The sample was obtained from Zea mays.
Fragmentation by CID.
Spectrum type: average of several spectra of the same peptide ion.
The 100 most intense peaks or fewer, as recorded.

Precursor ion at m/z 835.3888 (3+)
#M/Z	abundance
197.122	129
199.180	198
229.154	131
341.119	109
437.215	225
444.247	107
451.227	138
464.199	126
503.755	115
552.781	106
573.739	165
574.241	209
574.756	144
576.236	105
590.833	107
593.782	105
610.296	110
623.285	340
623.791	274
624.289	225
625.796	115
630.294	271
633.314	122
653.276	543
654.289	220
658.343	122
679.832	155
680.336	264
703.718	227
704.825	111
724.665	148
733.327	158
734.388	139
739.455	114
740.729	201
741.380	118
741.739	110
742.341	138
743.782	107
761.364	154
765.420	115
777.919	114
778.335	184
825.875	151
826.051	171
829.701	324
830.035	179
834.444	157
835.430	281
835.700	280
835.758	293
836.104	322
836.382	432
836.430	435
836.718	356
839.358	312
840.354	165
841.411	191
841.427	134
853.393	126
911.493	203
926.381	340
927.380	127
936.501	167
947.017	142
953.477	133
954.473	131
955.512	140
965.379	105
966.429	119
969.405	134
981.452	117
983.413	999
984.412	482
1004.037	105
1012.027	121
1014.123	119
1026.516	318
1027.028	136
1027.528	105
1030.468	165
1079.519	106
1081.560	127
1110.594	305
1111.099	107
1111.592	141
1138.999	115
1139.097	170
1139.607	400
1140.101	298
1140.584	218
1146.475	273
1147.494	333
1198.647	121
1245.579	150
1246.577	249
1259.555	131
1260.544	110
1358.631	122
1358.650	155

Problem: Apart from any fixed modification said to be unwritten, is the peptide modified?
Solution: The answer is no.

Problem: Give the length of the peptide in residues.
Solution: Residue count: 20.

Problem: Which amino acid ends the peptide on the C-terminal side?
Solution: Arginine (R)

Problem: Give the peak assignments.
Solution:
437.215: y3
573.739: y9^2
574.241: y9^2 iso1
623.285: b10^2
623.791: b10^2 iso1
624.289: b10^2 iso2
653.276: y5
654.289: y5 iso1
679.832: b11^2
761.364: b12^2
829.701: parent-NH3^3
830.035: parent-NH3^3 iso1
839.358: y6
840.354: y6 iso1
926.381: y7
927.380: y7 iso1
953.477: b8
954.473: b8 iso1
983.413: y8
984.412: y8 iso1
1138.999: y18^2
1146.475: y9
1147.494: y9 iso1
1245.579: b10
1259.555: y10
1260.544: y10 iso1
1358.650: b11

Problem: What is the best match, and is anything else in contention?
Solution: VQYHPQSLYELYGSWTDFDR (prob. 99%)

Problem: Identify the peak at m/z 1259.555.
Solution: At m/z 1259.555 the ion is y10, which denotes the last 10 residues (LYGSWTDFDR), charge 1+.

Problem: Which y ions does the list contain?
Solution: y3, y5, y6, y7, y8, y9, y10 and y18.

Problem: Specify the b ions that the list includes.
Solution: b8, b10, b11 and b12.